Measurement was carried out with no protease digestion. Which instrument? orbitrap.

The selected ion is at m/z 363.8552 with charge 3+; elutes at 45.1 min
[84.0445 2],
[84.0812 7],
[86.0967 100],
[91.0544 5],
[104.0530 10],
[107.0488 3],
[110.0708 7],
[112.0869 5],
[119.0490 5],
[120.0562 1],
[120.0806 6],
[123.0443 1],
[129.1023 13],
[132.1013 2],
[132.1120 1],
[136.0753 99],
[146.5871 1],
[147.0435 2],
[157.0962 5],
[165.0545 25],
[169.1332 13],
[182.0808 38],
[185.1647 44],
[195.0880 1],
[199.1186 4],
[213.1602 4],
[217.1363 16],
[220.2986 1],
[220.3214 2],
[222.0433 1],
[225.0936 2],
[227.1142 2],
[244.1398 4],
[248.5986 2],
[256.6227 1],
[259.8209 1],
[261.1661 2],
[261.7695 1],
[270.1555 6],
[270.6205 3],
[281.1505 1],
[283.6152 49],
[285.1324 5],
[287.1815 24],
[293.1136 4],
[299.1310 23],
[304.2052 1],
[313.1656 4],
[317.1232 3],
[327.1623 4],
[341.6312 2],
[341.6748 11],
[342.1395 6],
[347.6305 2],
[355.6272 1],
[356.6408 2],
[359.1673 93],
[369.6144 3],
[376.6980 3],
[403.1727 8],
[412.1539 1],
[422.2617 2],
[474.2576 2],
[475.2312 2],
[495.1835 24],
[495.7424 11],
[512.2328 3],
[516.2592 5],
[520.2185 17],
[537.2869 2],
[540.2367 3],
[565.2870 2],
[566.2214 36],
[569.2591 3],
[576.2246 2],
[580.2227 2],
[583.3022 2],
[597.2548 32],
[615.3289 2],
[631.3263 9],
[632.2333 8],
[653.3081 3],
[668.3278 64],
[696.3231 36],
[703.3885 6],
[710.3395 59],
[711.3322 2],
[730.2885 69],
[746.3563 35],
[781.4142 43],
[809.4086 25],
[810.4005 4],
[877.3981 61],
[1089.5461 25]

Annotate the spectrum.
86.0967 (imm. L/I), 104.0530 (imm. M), 110.0708 (imm. H), 112.0869 (imm. R-NH3), 136.0753 (imm. Y), 182.0808 (y1+), 185.1647 (a2+), 213.1602 (b2+), 281.1505 (y2+), 376.6980 (b6++), 403.1727 (int. MDR), 475.2312 (y4+), 495.7424 (y8++), 516.2592 (int. IMDR), 540.2367 (int. MDRH), 615.3289 (b5+), 631.3263 (y5+), 746.3563 (y6+), 781.4142 (a7+), 809.4086 (b7+), 877.3981 (y7+), 1089.5461 (precursor+)

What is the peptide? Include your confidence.
  VIMDRHGVY, probability 0.99

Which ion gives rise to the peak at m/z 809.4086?
The ion b7+ accounts for m/z 809.4086: the first 7 residues (VIMDRHG), charge 1+.

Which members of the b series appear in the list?
b2, b5, b6 and b7.